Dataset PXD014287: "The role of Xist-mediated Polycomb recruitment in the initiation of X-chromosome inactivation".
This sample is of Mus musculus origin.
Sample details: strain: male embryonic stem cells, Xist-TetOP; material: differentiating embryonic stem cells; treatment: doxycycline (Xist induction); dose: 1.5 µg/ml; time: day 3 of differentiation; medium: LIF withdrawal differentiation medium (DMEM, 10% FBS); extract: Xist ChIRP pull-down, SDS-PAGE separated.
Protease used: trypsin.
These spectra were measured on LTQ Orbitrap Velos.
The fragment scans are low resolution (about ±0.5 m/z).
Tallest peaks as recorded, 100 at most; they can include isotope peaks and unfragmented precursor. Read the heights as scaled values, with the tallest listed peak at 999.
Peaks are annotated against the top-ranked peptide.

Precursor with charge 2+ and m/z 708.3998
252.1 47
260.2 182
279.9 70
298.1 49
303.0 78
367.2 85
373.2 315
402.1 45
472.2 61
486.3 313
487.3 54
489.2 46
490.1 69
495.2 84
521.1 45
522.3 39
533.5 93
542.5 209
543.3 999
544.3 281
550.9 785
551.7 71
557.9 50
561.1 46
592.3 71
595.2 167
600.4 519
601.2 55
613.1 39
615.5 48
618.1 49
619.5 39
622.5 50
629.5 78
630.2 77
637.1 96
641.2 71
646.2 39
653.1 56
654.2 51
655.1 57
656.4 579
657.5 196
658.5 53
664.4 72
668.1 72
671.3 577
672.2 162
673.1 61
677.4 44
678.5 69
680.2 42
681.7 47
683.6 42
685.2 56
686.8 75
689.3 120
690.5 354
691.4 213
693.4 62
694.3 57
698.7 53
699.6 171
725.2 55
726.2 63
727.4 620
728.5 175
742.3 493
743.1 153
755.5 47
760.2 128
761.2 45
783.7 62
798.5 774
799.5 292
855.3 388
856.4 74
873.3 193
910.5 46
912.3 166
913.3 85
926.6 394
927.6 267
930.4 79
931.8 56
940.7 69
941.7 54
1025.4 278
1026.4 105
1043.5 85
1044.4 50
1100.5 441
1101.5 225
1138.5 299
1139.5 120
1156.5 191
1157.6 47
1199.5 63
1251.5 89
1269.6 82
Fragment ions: 260.2 y2 | 373.2 y3 | 486.3 y4 | 543.3 y5 | 656.4 y6 | 727.4 y7 | 798.5 y8 | 926.6 y9 | 1100.5 y10 | 550.9 y10^2 | 600.4 y11^2 | 490.1 b4 | 689.3 b6 | 760.2 b7 | 873.3 b8 | 930.4 b9 | 1043.5 b10 | 1156.5 b11 | 1269.6 b12 | 298.1 b3-18 | 472.2 b4-18 | 671.3 b6-18 | 742.3 b7-18 | 855.3 b8-18 | 1025.4 b10-18 | 1138.5 b11-18 | 699.6 p-18^2 | 487.3 y4 isotope | 544.3 y5 isotope | 657.5 y6 isotope | 728.5 y7 isotope | 743.1 b7-18 isotope | 761.2 b7 isotope | 799.5 y8 isotope | 927.6 y9 isotope | 1026.4 b10-18 isotope | 1044.4 b10 isotope | 1101.5 y10 isotope | 1157.6 b11 isotope
Peptide call: ESVC(pam)QAALGLILK (99%)
Modified residues: propionamide on C4
Theoretical neutral mass: 1414.7854 Da
Protein match: Methylcrotonoyl-CoA carboxylase subunit alpha, mitochondrial (Mccc1, Q99MR8)
Protein positions: 502-514
Protein's organism: Mus musculus
Residues the ladder does not order: E1-S2